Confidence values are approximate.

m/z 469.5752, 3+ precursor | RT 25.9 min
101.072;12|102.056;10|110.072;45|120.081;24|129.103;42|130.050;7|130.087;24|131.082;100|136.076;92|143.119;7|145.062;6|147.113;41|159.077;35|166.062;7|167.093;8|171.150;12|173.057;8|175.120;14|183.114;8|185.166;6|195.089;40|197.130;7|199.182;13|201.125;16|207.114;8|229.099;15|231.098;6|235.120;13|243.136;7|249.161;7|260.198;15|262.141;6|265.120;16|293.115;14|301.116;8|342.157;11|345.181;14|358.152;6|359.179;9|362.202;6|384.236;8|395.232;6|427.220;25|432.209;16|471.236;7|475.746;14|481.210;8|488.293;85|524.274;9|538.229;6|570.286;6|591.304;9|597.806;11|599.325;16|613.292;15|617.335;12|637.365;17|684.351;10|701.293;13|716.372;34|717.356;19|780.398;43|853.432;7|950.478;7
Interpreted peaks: 147.11 = y1; 262.14 = y2; 591.30 = y5; 570.29 = b4; 717.36 = b5; 359.18 = b5^2+; 129.10 = y1-H2O; 130.09 = y1-NH3; 102.06 = E immonium; 110.07 = H immonium; 120.08 = F immonium
Putative peptide: HREFFVTEVDK
Confidence: high, 99%
Molecular formula: C64H95N17O19
Calculated monoisotopic mass: 1405.6990 Da
Precursor mass error: +3.4 ppm
Bond coverage: 5 of 10
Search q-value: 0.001
Organism: Saccharomyces cerevisiae
Neutral mass: 1405.704 Da
Order taken from the database: H1-F4, T7-V9

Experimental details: In terms of species, the sample is from Saccharomyces cerevisiae. For digestion, trypsin was used. The spectra were recorded with HCD fragmentation.